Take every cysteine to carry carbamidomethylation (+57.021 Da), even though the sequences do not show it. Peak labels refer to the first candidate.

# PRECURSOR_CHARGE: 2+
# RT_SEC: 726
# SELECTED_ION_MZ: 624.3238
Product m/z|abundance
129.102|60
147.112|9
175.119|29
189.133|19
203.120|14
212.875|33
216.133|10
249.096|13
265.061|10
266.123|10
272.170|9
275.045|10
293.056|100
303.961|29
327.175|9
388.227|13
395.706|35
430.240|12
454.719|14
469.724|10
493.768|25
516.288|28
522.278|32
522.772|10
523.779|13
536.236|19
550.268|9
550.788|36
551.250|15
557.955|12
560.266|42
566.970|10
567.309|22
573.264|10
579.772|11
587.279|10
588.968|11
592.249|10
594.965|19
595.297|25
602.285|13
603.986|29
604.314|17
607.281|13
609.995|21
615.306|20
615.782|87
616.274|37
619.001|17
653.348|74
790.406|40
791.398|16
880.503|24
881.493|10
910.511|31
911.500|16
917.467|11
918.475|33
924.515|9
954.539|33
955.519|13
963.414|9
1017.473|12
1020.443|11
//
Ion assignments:
mz,ion
189.133,y1 +R[+14.0157]
388.227,y3 +AQ
516.288,y4 +Q
653.348,y5 +H
327.175,y5(2+)
790.406,y6 +H
395.706,y6(2+)
493.768,y8(2+) +PV
522.278,y9(2+) +G
550.788,y10(2+) +G
595.297,b6
Assignment: FGGPVHHQAQR[+14.0157]
Reliability: 85%
Other possibilities: none of these (confidence 15%)
PTMs: methylation on R11
Molecular formula: C55H82N20O14
Monoisotopic mass: 1246.6319 Da
Precursor mass error: +0.9 ppm
Bond coverage: 8 of 10
Protein match: ELAV-like protein 1 (ELAVL1, Q15717)
Residues: 207-217
Organism: Homo sapiens
Measured neutral mass: 1246.633 Da
Order taken from the database: P4-V5, A9-Q10

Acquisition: This one is from Homo sapiens. Sample conditions: strain: RD cell line; EV-A71 strain H; material: cells; medium: DMEM with 2% FBS; treatment: EV-A71 infection + vehicle (PBS); dose: MOI 0.01; time: 24 h. Proteolysis: trypsin. Mass spectrometer Q Exactive HF, fragmentation HCD.